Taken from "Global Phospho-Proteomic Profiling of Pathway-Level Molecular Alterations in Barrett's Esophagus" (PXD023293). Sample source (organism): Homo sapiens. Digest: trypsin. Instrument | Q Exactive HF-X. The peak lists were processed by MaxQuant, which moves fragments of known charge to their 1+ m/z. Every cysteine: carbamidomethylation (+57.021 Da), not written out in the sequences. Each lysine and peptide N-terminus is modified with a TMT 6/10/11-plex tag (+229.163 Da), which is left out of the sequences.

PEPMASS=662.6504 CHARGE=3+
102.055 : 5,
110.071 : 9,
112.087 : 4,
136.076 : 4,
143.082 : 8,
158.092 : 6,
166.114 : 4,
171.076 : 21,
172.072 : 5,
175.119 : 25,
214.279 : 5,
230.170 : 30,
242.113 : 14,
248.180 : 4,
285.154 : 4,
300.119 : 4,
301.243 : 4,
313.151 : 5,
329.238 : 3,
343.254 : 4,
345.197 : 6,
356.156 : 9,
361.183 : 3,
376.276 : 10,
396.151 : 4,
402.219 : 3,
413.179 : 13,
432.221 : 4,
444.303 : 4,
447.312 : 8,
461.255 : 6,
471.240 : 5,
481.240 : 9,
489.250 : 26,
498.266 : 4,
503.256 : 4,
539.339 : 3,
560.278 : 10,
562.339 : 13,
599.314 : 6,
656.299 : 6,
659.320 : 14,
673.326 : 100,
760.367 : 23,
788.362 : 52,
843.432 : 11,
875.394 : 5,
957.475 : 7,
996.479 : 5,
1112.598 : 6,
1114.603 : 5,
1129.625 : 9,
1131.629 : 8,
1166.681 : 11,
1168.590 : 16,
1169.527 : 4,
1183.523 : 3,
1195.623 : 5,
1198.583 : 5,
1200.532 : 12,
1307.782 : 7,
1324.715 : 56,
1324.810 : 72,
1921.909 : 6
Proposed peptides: {"DGSP[Oxidation]GEP[Oxidation]GANGLP[Oxidation]GAAGER": "moderate, 75%", "something unlisted": "very weak, 25%"}
What each peak is: 102.055 -> imm E, 112.087 -> imm R-NH3, 143.082 -> AA internal, 158.092 -> y1-NH3, 171.076 -> P[Oxidation]G internal, 172.072 -> NG internal, 175.119 -> y1, 230.170 -> tag ion, 242.113 -> P[Oxidation]GA internal, 285.154 -> NGL internal, 300.119 -> P[Oxidation]GE internal, 313.151 -> P[Oxidation]GAA internal, 345.197 -> b1, 356.156 -> P[Oxidation]GAN internal, 361.183 -> y3, 402.219 -> b2, 413.179 -> P[Oxidation]GANG internal, 432.221 -> y4, 461.255 -> a3, 471.240 -> b3-H2O, 489.250 -> b3, 503.256 -> y5, 560.278 -> y6, 656.299 -> y7-NH3, 659.320 -> b5, 673.326 -> y7, 760.367 -> a6, 788.362 -> b6, 843.432 -> y9, 957.475 -> y10, 1198.583 -> y13, 1200.532 -> b11